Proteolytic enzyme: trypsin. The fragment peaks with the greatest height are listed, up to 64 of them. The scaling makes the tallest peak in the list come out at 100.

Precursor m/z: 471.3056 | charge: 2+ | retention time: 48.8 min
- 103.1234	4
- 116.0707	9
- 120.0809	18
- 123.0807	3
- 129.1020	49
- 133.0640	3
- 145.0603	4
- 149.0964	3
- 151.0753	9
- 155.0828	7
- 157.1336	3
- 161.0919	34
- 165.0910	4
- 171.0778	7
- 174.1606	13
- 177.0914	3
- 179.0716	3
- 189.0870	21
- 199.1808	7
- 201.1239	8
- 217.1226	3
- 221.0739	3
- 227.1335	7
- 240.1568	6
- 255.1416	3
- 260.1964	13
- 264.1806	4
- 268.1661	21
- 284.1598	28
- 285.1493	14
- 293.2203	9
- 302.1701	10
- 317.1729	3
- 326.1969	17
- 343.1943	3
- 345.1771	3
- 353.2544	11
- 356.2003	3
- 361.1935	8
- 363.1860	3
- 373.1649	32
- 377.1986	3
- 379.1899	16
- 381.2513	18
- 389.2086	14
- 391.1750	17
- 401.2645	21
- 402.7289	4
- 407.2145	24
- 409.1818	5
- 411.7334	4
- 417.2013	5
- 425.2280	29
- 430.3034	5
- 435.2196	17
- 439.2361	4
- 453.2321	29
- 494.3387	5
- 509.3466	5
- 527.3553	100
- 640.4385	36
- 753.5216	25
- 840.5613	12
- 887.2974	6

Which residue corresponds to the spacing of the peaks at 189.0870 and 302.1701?
Between the peaks lies a gap of 113.0831, matching leucine or isoleucine (L/I), for which the residue mass is 113.0841.

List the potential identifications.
{"TSLLPGILK": "99%"}

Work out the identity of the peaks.
y2	260.1964
y4	430.3034
y5	527.3553
y5++	264.1806
y6	640.4385
y7	753.5216
y8	840.5613
b2	189.0870
b3	302.1701
y1-H2O	129.1020
b2-H2O	171.0778
b3-H2O	284.1598
a2	161.0919
int(LPG)	268.1661
int(LLPG)	381.2513

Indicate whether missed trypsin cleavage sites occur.
None present.

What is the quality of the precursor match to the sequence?
Calculation gives m/z 471.3051, hence an error of +1.0 ppm.

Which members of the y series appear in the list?
y2, y4, y5, y6, y7 and y8.